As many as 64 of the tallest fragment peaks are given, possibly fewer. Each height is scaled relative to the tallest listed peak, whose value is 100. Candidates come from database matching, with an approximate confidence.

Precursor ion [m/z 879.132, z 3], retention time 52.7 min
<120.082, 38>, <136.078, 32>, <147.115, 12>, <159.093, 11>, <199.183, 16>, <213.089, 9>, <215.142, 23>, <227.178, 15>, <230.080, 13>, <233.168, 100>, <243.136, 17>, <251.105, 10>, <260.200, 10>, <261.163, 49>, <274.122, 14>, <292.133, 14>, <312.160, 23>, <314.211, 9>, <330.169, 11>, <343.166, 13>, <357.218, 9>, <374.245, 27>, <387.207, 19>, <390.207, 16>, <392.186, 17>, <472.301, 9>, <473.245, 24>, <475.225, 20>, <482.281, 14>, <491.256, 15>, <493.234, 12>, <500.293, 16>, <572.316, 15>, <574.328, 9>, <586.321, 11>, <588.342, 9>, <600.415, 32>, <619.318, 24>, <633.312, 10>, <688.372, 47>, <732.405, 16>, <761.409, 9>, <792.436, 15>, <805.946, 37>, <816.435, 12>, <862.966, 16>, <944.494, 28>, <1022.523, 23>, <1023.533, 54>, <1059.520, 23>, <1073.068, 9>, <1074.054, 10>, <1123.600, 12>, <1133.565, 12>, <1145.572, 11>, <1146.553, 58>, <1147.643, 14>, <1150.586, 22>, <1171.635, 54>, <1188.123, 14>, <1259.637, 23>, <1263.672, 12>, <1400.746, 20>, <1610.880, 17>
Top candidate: FIETVGTYNPITQPAEIKLDEEK, probability 99%
Mods: none
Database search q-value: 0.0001
Observed mass: 2634.374 Da
Stretches of unproven order: F1-I2, G6-T7, P10-I11, T12-Q13, P14-I17, L19-E22
What each peak is: 147.115 [y1] | 633.312 [y5] | 761.409 [y6] | 1171.635 [y10] | 586.321 [y10²⁺] | 1400.746 [y12] | 1610.880 [y14] | 805.946 [y14²⁺] | 862.966 [y15²⁺] | 944.494 [y16²⁺] | 1023.533 [y18²⁺] | 1073.068 [y19²⁺] | 1123.600 [y20²⁺] | 1188.123 [y21²⁺] | 261.163 [b2] | 390.207 [b3] | 491.256 [b4] | 473.245 [b4-H2O] | 572.316 [b5-H2O] | 233.168 [a2] | 215.142 [internal IT] | 243.136 [internal IE] | 312.160 [internal ETV-H2O] | 330.169 [internal ETV] | 357.218 [internal KLD] | 120.082 [immonium F] | 136.078 [immonium Y]

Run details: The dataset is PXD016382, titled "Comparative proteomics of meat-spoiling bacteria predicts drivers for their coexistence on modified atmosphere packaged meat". Recorded for this sample: material: bacterial cells; medium: meat simulation medium; time: exponential growth phase. The peptides come from proteins digested with trypsin. These are HCD spectra acquired on Q Exactive HF-X.